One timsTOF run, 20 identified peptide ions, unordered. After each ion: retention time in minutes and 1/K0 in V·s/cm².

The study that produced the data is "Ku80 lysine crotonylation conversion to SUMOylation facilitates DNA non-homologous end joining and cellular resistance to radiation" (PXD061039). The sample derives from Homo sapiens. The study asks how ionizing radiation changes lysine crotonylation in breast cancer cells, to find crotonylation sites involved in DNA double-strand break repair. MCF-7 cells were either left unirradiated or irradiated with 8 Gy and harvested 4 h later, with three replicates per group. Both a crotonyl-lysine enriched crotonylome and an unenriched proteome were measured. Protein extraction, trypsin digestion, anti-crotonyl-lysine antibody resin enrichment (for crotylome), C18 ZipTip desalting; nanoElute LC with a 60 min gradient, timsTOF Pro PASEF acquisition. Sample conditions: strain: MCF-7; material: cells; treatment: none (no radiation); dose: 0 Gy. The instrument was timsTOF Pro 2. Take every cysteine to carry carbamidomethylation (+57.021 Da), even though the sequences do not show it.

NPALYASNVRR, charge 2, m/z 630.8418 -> 1/K0 0.978, RT 7.9 min
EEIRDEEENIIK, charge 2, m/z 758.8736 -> 1/K0 1.034, RT 20.0 min
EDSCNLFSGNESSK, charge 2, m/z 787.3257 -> 1/K0 1.012, RT 17.0 min
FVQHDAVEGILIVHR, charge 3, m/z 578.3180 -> 1/K0 0.876, RT 34.3 min
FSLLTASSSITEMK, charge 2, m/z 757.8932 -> 1/K0 1.072, RT 59.0 min
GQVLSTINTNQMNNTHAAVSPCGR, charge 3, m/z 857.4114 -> 1/K0 0.997, RT 28.0 min
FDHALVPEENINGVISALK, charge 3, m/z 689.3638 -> 1/K0 0.923, RT 65.6 min
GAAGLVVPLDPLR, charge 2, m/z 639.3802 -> 1/K0 0.929, RT 61.5 min
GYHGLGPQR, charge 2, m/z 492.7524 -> 1/K0 0.837, RT 3.9 min
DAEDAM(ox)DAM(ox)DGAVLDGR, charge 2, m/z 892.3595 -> 1/K0 1.086, RT 21.6 min
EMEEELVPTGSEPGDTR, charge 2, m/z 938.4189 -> 1/K0 1.120, RT 31.7 min
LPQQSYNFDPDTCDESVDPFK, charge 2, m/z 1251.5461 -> 1/K0 1.289, RT 56.2 min
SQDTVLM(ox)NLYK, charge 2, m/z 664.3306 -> 1/K0 0.978, RT 34.4 min
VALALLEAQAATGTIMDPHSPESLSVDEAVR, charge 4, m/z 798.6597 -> 1/K0 1.072, RT 76.3 min
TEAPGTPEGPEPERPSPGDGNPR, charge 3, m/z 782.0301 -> 1/K0 0.885, RT 12.2 min
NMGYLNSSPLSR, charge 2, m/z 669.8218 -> 1/K0 0.973, RT 31.7 min
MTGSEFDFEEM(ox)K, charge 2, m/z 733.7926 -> 1/K0 0.990, RT 29.9 min
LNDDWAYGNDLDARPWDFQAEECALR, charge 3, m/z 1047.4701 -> 1/K0 1.079, RT 69.5 min
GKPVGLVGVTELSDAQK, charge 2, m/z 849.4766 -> 1/K0 1.114, RT 31.3 min
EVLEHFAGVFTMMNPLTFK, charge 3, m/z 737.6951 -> 1/K0 0.918, RT 81.9 min